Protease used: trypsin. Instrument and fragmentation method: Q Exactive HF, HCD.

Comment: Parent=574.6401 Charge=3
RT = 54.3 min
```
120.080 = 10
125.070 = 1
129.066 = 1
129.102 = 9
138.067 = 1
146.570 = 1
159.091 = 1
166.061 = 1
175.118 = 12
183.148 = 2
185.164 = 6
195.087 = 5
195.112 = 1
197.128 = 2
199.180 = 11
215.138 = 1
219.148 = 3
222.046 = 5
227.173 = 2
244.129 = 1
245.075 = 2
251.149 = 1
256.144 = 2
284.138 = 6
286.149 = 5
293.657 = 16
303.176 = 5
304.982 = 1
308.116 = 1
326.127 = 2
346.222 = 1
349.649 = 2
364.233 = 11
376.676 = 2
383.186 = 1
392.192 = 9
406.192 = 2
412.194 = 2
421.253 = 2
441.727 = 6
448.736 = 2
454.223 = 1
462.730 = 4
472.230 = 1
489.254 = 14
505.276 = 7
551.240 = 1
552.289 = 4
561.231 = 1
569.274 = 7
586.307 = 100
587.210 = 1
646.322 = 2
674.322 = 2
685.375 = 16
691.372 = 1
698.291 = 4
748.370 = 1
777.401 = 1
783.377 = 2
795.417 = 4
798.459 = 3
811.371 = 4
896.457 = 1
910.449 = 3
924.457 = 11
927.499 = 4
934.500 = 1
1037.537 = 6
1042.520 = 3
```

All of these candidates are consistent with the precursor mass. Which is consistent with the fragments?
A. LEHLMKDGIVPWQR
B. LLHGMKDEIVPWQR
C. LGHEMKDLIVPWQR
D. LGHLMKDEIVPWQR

Answer: B

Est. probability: 99%
Annotation:
159.091 imm(W)
175.118 y1
195.087 int. HG
197.128 int. VP
199.180 a2
227.173 b2
244.129 int. KD
245.075 int. DE
251.149 int. LH
256.144 int. PW-CO
284.138 int. PW
286.149 y2-NH3
293.657 y4++
303.176 y2
326.127 int. HGM
346.222 b3-H2O
364.233 b3
412.194 int. PWQ
421.253 b4
454.223 b8-NH3++
462.730 b8++
472.230 y3-NH3
489.254 y3
552.289 b5
569.274 y4-NH3
586.307 y4
685.375 y5
748.370 y12++
777.401 b7-H2O
795.417 b7
798.459 y6
896.457 a8
924.457 b8
927.499 y7
1037.537 b9
1042.520 y8